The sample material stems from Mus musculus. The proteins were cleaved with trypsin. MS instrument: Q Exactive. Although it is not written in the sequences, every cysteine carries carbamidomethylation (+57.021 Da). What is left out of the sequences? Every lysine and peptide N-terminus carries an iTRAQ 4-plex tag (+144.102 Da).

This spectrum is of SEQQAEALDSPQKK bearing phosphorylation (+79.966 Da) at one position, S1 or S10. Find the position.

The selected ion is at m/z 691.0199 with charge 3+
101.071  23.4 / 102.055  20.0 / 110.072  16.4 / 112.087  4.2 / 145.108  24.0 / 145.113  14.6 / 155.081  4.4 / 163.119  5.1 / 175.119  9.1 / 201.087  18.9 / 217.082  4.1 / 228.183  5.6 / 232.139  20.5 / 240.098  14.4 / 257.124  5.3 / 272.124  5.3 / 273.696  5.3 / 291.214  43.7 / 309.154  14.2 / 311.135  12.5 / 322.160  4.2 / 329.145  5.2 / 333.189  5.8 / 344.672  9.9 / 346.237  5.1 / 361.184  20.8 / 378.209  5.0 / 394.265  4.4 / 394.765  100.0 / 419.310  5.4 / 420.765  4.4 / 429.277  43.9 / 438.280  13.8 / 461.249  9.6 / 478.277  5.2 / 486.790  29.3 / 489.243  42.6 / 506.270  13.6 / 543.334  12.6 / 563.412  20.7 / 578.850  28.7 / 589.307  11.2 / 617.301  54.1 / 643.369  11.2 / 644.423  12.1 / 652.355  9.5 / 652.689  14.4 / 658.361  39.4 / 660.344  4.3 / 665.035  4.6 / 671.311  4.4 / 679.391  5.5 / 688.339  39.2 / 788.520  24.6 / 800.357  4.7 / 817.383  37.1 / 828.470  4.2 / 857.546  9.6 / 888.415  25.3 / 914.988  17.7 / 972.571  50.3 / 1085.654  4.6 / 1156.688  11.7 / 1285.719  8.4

The modification is assigned to S10: SEQQAEALDS[Phospho]PQKK. A fit to b3 at 489.243, b4 at 617.301 and b5 at 688.339 is obtained with S10 and not with S1.

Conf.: high, 99%
Peak annotations: 101.071 immonium Q, 102.055 immonium E, 145.108 cleaved tag, 201.087 int. AE, 232.139 b1, 257.124 int. QQ, 272.124 int. AEA, 273.696 y2-NH3^2, 291.214 y1, 311.135 int. QAE-H2O, 329.145 int. QAE, 333.189 a2, 346.237 y3^2, 361.184 b2, 394.765 y4^2, 429.277 y5-H3PO4^2, 461.249 a3, 486.790 y6-H3PO4^2, 489.243 b3, 543.334 y7-H3PO4^2, 563.412 y2, 578.850 y8-H3PO4^2, 589.307 a4, 617.301 b4, 643.369 y9-H3PO4^2, 658.361 parent-H3PO4^3, 660.344 a5, 671.311 b5-NH3, 688.339 b5, 788.520 y4, 800.357 b6-NH3, 817.383 b6, 857.546 y5-H3PO4, 888.415 b7, 972.571 y6-H3PO4, 1085.654 y7-H3PO4, 1156.688 y8-H3PO4, 1285.719 y9-H3PO4